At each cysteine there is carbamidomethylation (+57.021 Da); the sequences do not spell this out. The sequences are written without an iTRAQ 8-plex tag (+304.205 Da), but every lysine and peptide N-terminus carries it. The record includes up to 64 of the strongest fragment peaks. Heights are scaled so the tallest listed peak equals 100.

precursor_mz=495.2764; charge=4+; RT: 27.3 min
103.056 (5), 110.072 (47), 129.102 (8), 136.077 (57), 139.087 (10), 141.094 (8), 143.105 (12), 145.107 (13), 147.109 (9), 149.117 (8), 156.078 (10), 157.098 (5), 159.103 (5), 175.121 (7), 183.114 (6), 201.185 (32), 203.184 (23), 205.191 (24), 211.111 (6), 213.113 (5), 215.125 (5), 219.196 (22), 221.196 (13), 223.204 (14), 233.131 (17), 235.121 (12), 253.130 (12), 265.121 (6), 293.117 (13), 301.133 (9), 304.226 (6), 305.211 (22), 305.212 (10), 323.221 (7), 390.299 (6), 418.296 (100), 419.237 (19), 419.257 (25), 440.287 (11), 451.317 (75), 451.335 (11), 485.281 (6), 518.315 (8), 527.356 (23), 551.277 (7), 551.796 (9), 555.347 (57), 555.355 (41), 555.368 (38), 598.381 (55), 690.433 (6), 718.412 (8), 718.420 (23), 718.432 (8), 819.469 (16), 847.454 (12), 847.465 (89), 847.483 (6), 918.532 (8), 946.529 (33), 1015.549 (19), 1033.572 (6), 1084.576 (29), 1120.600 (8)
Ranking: {"LHYEVSSPYFK": "99%"}
Formula: C80[13C]14H140N20[15N]2O24; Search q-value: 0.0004; Neutral mass: 1977.076 Da
Interpreted peaks:
110.07 Imm-H
136.08 Imm-Y
305.21 intact tag
390.30 a1
418.30 b1
451.32 y1
527.36 a2
551.80 b7-H2O++
555.36 b2
598.38 y2
690.43 a3
718.42 b3
819.47 a4
847.47 b4
918.53 a5
946.53 b5
1015.55 b6-H2O
1033.57 b6
1120.60 b7

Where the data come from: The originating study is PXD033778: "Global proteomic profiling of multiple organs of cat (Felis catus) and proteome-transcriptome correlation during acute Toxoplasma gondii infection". Source organism: Felis catus. Sample conditions: time: 7 days post-infection. Enzymatic digestion was performed using trypsin. The mass spectrometer used for acquisition was TripleTOF 5600.